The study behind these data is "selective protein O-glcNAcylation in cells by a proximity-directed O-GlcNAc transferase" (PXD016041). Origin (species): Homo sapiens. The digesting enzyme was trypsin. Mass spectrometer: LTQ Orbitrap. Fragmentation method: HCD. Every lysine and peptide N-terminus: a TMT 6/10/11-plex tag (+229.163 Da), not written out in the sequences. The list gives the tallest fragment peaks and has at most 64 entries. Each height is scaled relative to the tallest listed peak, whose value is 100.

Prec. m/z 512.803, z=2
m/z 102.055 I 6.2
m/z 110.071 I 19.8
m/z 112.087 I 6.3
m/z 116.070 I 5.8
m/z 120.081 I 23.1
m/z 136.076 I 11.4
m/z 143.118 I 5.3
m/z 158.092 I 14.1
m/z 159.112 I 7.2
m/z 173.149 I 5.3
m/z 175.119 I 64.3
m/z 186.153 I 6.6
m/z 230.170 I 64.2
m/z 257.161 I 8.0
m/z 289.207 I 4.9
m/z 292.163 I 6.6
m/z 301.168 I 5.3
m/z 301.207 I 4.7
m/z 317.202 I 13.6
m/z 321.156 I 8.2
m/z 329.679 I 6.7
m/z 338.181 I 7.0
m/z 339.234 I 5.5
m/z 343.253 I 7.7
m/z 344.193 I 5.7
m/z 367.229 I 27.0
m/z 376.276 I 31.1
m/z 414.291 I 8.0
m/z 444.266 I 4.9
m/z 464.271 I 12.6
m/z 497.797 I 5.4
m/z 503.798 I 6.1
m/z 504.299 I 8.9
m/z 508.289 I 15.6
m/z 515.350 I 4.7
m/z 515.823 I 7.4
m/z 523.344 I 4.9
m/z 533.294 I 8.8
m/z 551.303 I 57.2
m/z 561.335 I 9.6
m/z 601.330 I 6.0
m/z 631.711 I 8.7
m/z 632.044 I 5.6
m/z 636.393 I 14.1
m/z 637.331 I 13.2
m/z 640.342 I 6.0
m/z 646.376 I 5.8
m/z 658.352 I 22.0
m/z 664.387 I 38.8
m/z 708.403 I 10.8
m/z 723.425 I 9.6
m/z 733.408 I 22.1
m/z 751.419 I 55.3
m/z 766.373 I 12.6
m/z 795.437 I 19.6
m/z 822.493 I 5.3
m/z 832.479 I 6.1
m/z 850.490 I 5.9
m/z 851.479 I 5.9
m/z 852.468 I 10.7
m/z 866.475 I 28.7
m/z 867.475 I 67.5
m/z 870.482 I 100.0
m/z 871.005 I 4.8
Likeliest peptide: SFSISVR 50%; or SFSLSVR 50%
These differ only by I and L, which have the same mass.
Precursor neutral mass: 1023.591 Da
Assignments (top candidate): y1 at 175.119; y5 at 561.335; y6 at 708.403; b1 at 317.202; b2 at 464.271; b3 at 551.303; b4 at 664.387; b5 at 751.419; b6 at 850.490; y1-NH3 at 158.092; y2-NH3 at 257.161; y3-NH3 at 344.193; b3-H2O at 533.294; b4-H2O at 646.376; b5-H2O at 733.408; b6-H2O at 832.479; a1 at 289.207; a4 at 636.393; a5 at 723.425; a6 at 822.493; p-H2O^2 at 503.798; Imm-R-NH3 at 112.087; Imm-F at 120.081; whole tag at 230.170; b6 13C at 851.479